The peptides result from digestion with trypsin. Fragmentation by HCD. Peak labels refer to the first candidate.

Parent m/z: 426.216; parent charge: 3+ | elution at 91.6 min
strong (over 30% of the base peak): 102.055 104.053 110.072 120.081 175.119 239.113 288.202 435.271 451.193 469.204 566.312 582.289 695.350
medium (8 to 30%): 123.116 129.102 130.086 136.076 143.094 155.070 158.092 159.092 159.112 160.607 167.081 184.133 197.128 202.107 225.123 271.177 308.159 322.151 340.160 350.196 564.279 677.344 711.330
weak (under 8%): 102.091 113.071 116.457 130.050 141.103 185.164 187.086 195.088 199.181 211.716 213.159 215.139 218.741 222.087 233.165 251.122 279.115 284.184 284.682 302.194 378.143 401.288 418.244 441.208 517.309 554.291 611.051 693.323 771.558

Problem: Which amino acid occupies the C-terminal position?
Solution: Arginine, R.

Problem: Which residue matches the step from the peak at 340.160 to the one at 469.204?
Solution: With a residue mass of 129.043, glutamate (E) matches the gap of 129.044.

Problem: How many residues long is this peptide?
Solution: The peptide has 10 residues.

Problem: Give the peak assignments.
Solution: 102.055 imm. E; 104.053 imm. M; 110.072 imm. H; 120.081 imm. F; 158.092 y1-NH3; 175.119 y1; 239.113 b2; 251.122 int. MF-CO; 271.177 y2-NH3; 279.115 int. MF; 288.202 y2; 322.151 b3-H2O; 340.160 b3; 418.244 y3-NH3; 435.271 y3; 441.208 a4; 451.193 b4-H2O; 469.204 b4; 554.291 a5; 564.279 b5-H2O; 566.312 y4; 582.289 b5; 677.344 y5-H2O; 693.323 b6-H2O; 695.350 y5; 711.330 b6

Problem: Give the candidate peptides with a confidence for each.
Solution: THTEIEMFLR - 99%

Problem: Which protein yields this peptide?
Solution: Dynein regulatory complex protein 9 (IQCG, Q9H095), residues 308 to 317.